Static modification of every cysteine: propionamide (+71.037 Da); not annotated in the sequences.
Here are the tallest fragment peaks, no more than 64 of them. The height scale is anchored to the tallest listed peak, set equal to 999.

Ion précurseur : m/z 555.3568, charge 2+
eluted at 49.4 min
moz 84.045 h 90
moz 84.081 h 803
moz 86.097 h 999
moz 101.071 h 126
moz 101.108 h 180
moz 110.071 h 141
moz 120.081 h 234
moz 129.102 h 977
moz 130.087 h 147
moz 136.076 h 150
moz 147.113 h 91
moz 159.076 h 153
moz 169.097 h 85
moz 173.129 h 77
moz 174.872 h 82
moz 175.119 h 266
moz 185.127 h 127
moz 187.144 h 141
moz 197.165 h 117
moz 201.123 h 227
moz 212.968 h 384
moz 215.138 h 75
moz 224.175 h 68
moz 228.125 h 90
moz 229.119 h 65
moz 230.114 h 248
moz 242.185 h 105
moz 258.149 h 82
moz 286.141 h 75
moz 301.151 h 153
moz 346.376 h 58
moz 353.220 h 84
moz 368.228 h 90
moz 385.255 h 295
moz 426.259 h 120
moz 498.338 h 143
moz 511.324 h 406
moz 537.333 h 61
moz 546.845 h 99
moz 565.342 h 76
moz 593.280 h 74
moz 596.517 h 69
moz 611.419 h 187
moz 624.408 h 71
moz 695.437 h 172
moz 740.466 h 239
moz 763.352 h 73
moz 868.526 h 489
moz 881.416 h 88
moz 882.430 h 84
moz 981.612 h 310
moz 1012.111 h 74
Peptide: KLQELLPLR
Confidence: secure, 99%
PTMs: none; Molecular formula: C51H92N14O13; Matched intensity: 47%; Bonds covered: 7 of 8; Source protein: Vitamin K-dependent gamma-carboxylase (GGCX, Q07175); Species: Bos taurus; Order not fixed by the main ion series: P7-L8
Peak annotations: immonium L/I at 86.10, immonium K-NH3 at 84.08, y7 at 868.53, y8 at 981.61, y3 at 385.26, y1 at 175.12, y6 at 740.47, y5 at 611.42, a1 at 101.11, y4 at 498.34, immonium Q at 101.07, y7-NH3 2+ at 426.26, b2 at 242.19, p-NH3 2+ at 546.85, immonium E-H2O at 84.05, y3-NH3 at 368.23, b3-NH3 at 353.22, b2-H2O at 224.18
Probable second peptide in the scan: SAAAIALPPVAK, 2+, precursor 554.84. Ions: y1 at 147.11, b2 at 159.08, b3 at 230.11, b4 at 301.15, y5 at 511.32, y6 at 624.41

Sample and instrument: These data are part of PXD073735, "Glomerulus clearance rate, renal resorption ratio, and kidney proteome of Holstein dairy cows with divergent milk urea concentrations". Sample organism: Bos taurus. Recorded for this sample: strain: German Holstein; material: kidney cortex and medulla; medium: total mixed ration, 15% crude protein. The proteins underwent trypsin digestion. Spectra from Q Exactive HF.